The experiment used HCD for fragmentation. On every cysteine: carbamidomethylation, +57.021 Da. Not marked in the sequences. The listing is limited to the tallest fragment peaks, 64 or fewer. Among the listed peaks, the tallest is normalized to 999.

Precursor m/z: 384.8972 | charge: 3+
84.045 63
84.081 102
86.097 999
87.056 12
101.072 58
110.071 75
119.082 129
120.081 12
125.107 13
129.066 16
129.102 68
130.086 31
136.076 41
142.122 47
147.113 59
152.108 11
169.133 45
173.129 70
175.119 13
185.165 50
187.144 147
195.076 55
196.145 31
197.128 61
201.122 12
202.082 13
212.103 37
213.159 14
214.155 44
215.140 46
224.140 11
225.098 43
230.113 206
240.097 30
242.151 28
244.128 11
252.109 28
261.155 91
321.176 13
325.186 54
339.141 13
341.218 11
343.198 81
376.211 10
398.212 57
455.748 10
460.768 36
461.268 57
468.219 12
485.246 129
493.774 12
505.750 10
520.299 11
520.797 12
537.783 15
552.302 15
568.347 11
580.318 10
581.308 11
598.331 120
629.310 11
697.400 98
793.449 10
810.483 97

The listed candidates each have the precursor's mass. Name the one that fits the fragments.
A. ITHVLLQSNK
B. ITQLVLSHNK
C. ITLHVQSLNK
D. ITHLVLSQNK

Candidate B: ITQLVLSHNK.

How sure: confident, 99%
Fragment annotation: immonium Q-NH3 at 84.045, immonium K-NH3 at 84.081, immonium L/I at 86.097, immonium N at 87.056, immonium Q at 101.072, immonium H at 110.071, y1-H2O+ at 129.102, y1-NH3+ at 130.086, y1+ at 147.113, internal-LS-CO at 173.129, internal-LV-CO at 185.165, a2+ at 187.144, b2-H2O+ at 197.128, internal-LS at 201.122, internal-TQ-H2O at 212.103, internal-LV at 213.159, internal-QL-CO at 214.155, b2+ at 215.140, internal-SH at 225.098, internal-TQ at 230.113, internal-QL at 242.151, y2-NH3+ at 244.128, internal-HN at 252.109, y2+ at 261.155, b3-H2O+ at 325.186, internal-SHN at 339.141, internal-QLV at 341.218, b3+ at 343.198, y3+ at 398.212, y8-H2O++ at 460.768, y4-NH3+ at 468.219, y4+ at 485.246, y9++ at 520.299, y9++ isotope at 520.797, y5-H2O+ at 580.318, y5-NH3+ at 581.308, y5+ at 598.331, y6+ at 697.400, y7+ at 810.483